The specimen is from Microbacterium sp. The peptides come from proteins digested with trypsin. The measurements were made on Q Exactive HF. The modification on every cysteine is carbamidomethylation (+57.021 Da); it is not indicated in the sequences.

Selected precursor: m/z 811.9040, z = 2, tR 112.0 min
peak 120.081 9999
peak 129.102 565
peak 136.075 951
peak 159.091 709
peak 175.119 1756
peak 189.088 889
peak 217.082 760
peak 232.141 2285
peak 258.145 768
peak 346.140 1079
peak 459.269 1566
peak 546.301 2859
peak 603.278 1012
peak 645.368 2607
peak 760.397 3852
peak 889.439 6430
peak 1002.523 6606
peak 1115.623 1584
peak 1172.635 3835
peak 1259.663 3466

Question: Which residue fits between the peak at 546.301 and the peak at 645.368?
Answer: Observed difference: 99.067. Matching residue: valine (V). Residue mass: 99.068.

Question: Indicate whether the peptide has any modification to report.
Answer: No, none to report.

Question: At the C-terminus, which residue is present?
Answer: Arginine (R).

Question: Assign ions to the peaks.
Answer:
- y1 +R, 175.119
- y2 +G, 232.141
- y5 +GAV, 459.269
- y6 +S, 546.301
- y7 +V, 645.368
- y8 +D, 760.397
- y9 +E, 889.439
- y10 +L, 1002.523
- y12 +GL, 1172.635
- y13 +S, 1259.663
- b2 +DT, 217.082
- b3-H2O, 346.140
- b6-H2O, 603.278
- a2, 189.088
- int(SGL), 258.145
- imm F, 120.081

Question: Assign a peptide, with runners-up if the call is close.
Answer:
* DTFSGLLEDVSGAVGR [confident]

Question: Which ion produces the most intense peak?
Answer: The ion imm F accounts for m/z 120.081: the immonium ion of phenylalanine.

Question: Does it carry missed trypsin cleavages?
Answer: No.